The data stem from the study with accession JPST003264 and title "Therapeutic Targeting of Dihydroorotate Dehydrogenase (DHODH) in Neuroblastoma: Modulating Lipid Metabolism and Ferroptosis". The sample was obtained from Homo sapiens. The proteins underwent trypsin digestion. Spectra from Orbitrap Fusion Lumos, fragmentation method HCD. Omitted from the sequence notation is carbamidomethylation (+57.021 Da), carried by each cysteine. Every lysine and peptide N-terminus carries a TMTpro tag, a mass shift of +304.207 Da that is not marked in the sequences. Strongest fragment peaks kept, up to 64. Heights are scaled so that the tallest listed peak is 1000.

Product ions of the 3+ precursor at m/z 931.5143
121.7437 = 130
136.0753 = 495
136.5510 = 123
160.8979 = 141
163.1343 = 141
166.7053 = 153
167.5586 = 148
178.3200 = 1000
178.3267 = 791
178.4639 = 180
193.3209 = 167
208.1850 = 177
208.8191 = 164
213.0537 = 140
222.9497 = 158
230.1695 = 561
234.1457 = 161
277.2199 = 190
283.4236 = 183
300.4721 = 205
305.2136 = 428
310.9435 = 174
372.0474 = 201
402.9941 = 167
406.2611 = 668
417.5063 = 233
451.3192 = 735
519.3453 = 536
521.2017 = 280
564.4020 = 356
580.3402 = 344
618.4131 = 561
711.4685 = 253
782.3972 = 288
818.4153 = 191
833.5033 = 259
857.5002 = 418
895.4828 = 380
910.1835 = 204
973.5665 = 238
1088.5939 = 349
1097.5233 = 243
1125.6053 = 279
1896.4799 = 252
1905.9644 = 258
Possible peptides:
- TIVTNEYM(+15.99)KDDFFIK (99%)
Chemical formula: C110[13C]21H205N21[15N]6O36S; Share of listed intensity explained: 39%; Protein: Phosphatidylinositol transfer protein beta isoform (PITPNB, P48739); Position in protein: 96-110; Protein's organism: Homo sapiens; Observed mass: 2791.521 Da; Residues the ladder does not order: T4-N5, E6-Y7, M8-K9, D11-F12
Fragment annotation: {"136.0753": "Y immonium", "305.2136": "intact tag", "406.2611": "b1", "451.3192": "y1", "519.3453": "b2", "564.4020": "y2", "618.4131": "b3", "711.4685": "y3", "833.5033": "b5", "910.1835": "parent-64^3+", "973.5665": "y5", "1088.5939": "y6", "1125.6053": "b7"}